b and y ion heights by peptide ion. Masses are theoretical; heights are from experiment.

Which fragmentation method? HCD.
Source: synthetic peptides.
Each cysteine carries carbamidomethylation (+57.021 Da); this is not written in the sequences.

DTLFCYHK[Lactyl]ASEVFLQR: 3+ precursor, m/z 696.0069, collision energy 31
1449.749, 3 "y11"
1424.615, 1 "b11"
1208.541, 4 "b9"
1149.626, 48 "y9"
985.993, 7 "y15++"
949.510, 40 "y8"
937.387, 1 "b7"
878.927, 2 "y13++"
878.473, 26 "y7"
791.441, 21 "y6"
725.378, 25 "y11++"
662.398, 20 "y5"
643.846, 5 "y10++"
575.317, 2 "y9++"
563.330, 29 "y4"
416.262, 17 "y3"
396.224, 4 "y6++"
330.166, 23 "b3"
303.178, 17 "y2"
217.082, 66 "b2"
175.119, 100 "y1"

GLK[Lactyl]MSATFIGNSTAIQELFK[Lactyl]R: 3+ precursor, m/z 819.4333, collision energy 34
1435.754, 42 "y12"
1378.733, 13 "y11"
1264.690, 13 "y10"
1177.658, 28 "y9"
1076.610, 54 "y8"
1005.573, 79 "y7"
892.489, 100 "y6"
764.430, 51 "y5"
761.386, 8 "b7"
635.388, 59 "y4"
522.303, 56 "y3"
502.269, 19 "b4"
375.235, 22 "y2"
371.229, 84 "b3"
175.119, 65 "y1"
171.113, 20 "b2"

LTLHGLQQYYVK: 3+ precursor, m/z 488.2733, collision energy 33
1135.589, 9 "y9"
998.531, 60 "y8"
941.509, 15 "y7"
891.505, 9 "b8"
828.425, 17 "y6"
763.446, 15 "b7"
700.366, 17 "y5"
675.364, 20 "y11++"
635.388, 20 "b6"
624.840, 10 "y10++"
572.308, 43 "y4"
568.298, 79 "y9++"
522.303, 24 "b5"
471.258, 5 "y7++"
409.245, 40 "y3"
246.181, 61 "y2"
215.139, 23 "b2"
147.113, 100 "y1"

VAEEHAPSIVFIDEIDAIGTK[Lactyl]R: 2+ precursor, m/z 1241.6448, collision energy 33
1917.033, 18 "y17"
1845.996, 100 "y16"
1765.864, 3 "b16"
1748.943, 5 "y15"
1661.911, 5 "y14"
1548.827, 23 "y13"
1449.758, 27 "y12"
1302.690, 13 "y11"
1293.684, 3 "b12"
1192.111, 3 "y21++"
1189.606, 20 "y10"
1180.600, 5 "b11"
1154.589, 14 "b21++"
1074.579, 28 "y9"
1033.531, 7 "b10"
1027.549, 4 "y18++"
945.536, 10 "y8"
934.463, 6 "b9"
832.452, 5 "y7"
821.379, 4 "b8"
717.425, 52 "y6"
646.388, 4 "y5"
637.294, 94 "b6"
566.257, 50 "b5"
533.304, 14 "y4"
476.283, 4 "y3"
429.198, 5 "b4"
300.155, 7 "b3"
175.119, 14 "y1"
171.113, 5 "b2"

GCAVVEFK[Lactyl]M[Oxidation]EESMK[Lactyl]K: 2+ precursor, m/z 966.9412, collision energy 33
1545.718, 56 "y11"
1446.649, 100 "y10"
1317.606, 71 "y9"
1170.538, 39 "y8"
970.422, 52 "y7"
963.460, 49 "b8"
823.387, 39 "y6"
694.344, 28 "y5"
565.301, 81 "y4"
478.269, 29 "y3"
388.165, 15 "b4"
347.229, 69 "y2"
289.096, 14 "b3"
147.113, 31 "y1"

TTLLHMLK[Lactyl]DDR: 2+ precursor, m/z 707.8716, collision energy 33
1099.556, 23 "y8"
986.472, 78 "y7"
849.413, 62 "y6"
718.373, 31 "y5"
697.370, 11 "b6"
606.824, 14 "y9++"
605.289, 10 "y4"
493.740, 28 "y7++"
316.187, 13 "b3"
290.146, 39 "y2"
203.103, 14 "b2"
175.119, 100 "y1"

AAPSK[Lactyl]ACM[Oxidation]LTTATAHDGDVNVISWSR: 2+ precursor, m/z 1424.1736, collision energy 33
1728.830, 34 "y16"
1556.745, 49 "y14"
1455.698, 58 "y13"
1384.660, 52 "y12"
1247.601, 82 "y11"
1132.575, 75 "y10"
960.526, 73 "y8"
861.458, 24 "y7"
747.415, 25 "y6"
648.346, 39 "y5"
535.262, 100 "y4"
527.282, 29 "b5"
262.151, 23 "y2"
175.119, 53 "y1"